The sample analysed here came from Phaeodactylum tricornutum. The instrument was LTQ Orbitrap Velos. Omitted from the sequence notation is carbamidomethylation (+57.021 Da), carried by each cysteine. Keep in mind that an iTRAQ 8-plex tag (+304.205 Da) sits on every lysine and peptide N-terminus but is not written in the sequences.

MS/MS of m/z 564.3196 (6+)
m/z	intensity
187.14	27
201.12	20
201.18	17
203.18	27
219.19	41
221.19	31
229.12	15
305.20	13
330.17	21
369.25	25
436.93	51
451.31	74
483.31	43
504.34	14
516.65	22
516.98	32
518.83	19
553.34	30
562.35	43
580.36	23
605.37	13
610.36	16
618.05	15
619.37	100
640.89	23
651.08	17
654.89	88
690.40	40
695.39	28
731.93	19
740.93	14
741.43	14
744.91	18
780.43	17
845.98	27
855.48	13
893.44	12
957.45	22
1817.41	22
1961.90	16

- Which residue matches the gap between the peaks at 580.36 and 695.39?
  Observed 115.03, residue mass 115.03, matched to aspartate (D).

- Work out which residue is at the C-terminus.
  K (lysine).

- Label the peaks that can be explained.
  451.31: y1 +K, 580.36: y2 +E, 695.39: y3 +D, 957.45: y5 +DM(ox), 744.91: y7²⁺ +KV, 780.43: y8²⁺ +A, 369.25: b1²⁺ +K, 483.31: b3²⁺ +LD, 518.83: b4²⁺ +A, 562.35: b5²⁺ +S, 619.37: b6²⁺ +N, 654.89: b7²⁺ +A, 690.40: b8²⁺ +A, 740.93: b9²⁺ +T, 893.44: y5-CH4SO, 553.34: b5-H2O²⁺, 610.36: b6-H2O²⁺, 731.93: b9-H2O²⁺, 845.98: b11-H2O²⁺, 201.12: internal-LD-CO, 229.12: internal-LD, 330.17: internal-TLD, 504.34: internal-AK, 741.43: b9²⁺+i

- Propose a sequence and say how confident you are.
  KLDASNAATLDIAKVDM(ox)DEK
Confidence in the match: 99%
Other candidates: none found

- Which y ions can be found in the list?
  y1, y2, y3, y5, y7 and y8.